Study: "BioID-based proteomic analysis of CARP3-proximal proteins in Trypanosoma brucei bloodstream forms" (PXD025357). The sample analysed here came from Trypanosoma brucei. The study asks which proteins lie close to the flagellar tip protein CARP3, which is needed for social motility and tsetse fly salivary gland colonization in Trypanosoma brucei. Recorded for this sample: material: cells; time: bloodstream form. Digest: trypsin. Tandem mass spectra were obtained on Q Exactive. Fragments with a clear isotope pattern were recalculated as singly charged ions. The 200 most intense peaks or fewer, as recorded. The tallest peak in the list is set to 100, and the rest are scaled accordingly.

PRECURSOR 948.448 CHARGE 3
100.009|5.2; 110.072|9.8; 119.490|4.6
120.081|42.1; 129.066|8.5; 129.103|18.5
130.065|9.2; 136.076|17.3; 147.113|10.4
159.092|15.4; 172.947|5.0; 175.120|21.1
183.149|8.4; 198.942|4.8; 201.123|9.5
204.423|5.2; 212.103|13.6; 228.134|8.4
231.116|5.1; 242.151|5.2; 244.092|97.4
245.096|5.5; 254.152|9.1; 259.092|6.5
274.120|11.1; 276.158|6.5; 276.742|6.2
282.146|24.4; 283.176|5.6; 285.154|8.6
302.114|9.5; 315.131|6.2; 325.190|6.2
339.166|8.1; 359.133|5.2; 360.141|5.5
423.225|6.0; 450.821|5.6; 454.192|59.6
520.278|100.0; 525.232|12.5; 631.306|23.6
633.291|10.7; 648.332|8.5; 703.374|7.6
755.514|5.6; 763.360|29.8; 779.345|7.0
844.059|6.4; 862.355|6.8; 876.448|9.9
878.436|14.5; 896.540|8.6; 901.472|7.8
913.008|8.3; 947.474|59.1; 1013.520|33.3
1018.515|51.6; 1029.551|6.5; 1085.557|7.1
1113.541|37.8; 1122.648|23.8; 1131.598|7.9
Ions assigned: 520.278 y_4, 244.092 DQ internal, 454.192 b_5, 1018.515 y_9, 120.081 Imm-F, 763.360 y_6, 282.146 b_3, 631.306 y_5-NH3, 129.103 y_1-H2O, 525.232 b_6, 147.113 y_1, 876.448 y_7, 254.152 a_3, 285.154 ANV internal, 648.332 y_5, 129.066 AG internal, 228.134 VAG internal, 339.166 b_4, 1131.598 y_10, 276.158 y_2, 259.092 EE internal, 315.131 AGDA internal, 423.225 y_3, 245.096 DQ internal+i, 360.141 TEE internal
Top candidate: (pyro)-QVAGDAGDTANVAEATEEIAALDQPFEK
Posterior probability: 0.90
Molecular formula: C121H187N31O48 | Matched intensity: 57% | Source protein: Repressor activator protein 1 (Tb11.03.0760, Q387L4) | Protein positions: 626-653 | Taxon: Trypanosoma brucei